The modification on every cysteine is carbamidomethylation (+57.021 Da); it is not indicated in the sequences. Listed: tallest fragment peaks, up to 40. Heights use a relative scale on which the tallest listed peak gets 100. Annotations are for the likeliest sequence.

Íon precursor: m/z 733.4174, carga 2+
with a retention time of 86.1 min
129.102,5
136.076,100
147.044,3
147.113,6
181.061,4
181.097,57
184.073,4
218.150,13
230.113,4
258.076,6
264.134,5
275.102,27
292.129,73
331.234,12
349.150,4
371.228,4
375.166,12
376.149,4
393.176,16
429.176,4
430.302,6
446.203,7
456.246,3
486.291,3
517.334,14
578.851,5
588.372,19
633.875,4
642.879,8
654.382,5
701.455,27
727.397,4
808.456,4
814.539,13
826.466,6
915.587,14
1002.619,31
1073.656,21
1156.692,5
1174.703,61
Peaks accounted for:
147.113 → y1
218.150 → y2
331.234 → y3
430.302 → y4
517.334 → y5
588.372 → y6
701.455 → y7
814.539 → y8
915.587 → y9
1002.619 → y10
1073.656 → y11
1174.703 → y12
292.129 → b2
393.176 → b3
129.102 → y1-H2O
1156.692 → y12-H2O
578.851 → y12-H2O 2+
642.879 → y13-H2O 2+
275.102 → b2-NH3
375.166 → b3-H2O
376.149 → b3-NH3
446.203 → b4-H2O
264.134 → a2
230.113 → internal-QT
371.228 → internal-LASV
136.076 → imm. Y
Peptide call: YQTASTILASVIAK (99%)
Precursor error: +1.0 ppm | Intensity explained: 82% | Bond coverage: 12 of 13 | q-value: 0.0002 | Observed mass: 1464.820 Da | Order not fixed by the main ion series: Y1-Q2

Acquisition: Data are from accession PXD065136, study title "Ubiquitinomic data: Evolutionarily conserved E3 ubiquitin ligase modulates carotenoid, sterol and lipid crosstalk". The sample comes from Phaffia rhodozyma. Conditions of this sample: strain: CBS 6938; material: cells; time: 12 h culture; extract: K-ε-GG ubiquitin remnant peptide enrichment. The protease used was trypsin. For these measurements the instrument was Q Exactive HF-X and fragmentation was done by HCD.